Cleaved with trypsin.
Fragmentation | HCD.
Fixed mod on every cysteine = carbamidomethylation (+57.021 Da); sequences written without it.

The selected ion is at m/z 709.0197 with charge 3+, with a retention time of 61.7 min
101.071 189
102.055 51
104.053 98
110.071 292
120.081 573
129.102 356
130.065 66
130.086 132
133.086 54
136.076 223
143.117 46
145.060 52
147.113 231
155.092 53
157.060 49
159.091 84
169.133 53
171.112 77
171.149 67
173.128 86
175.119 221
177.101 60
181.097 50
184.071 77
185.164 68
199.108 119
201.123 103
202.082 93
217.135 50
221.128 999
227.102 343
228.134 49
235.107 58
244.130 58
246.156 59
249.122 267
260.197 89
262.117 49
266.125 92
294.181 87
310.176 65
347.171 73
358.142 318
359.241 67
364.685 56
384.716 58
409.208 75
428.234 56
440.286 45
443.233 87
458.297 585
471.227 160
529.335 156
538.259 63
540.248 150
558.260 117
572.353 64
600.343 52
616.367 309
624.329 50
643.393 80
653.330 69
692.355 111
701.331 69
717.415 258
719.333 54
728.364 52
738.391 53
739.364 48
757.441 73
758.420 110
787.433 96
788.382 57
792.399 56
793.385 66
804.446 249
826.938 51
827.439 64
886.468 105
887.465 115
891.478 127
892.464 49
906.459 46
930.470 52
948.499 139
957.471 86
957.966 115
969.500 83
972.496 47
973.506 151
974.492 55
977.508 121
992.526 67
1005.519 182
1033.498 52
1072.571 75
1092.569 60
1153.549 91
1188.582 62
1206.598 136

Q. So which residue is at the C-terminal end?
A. Residue: lysine (K).

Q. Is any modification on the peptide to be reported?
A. None.

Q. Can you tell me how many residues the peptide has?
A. Peptide length = 22 residues.

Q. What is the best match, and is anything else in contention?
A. {"TFPEMLSLGGSGGSSTSAPTIK": "99%"}

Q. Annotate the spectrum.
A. [(147.113, "y1"), (260.197, "y2"), (458.297, "y4"), (529.335, "y5"), (616.367, "y6"), (717.415, "y7"), (804.446, "y8"), (891.478, "y9"), (948.499, "y10"), (1005.519, "y11"), (1206.598, "y14"), (249.122, "b2"), (1033.498, "b10"), (129.102, "y1-H2O"), (130.086, "y1-NH3"), (440.286, "y4-H2O"), (1188.582, "y14-H2O"), (701.331, "b6-H2O"), (221.128, "a2"), (143.117, "internal LG-CO"), (145.060, "internal GS"), (171.112, "internal LG"), (173.128, "internal LS-CO"), (181.097, "internal PT-H2O"), (184.071, "internal GGS-H2O"), (199.108, "internal PT"), (201.123, "internal LS"), (202.082, "internal GGS"), (227.102, "internal PE"), (228.134, "internal LGG"), (358.142, "internal PEM"), (471.227, "internal PEML"), (558.260, "internal PEMLS"), (102.055, "immonium E"), (104.053, "immonium M"), (120.081, "immonium F")]

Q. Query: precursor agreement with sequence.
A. Error in ppm: -1.7 (calculated m/z 709.0209).

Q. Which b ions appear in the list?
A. b2 and b10.

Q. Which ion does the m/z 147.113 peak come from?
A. That peak, m/z 147.113, is y1: the last residue (K), charge 1+.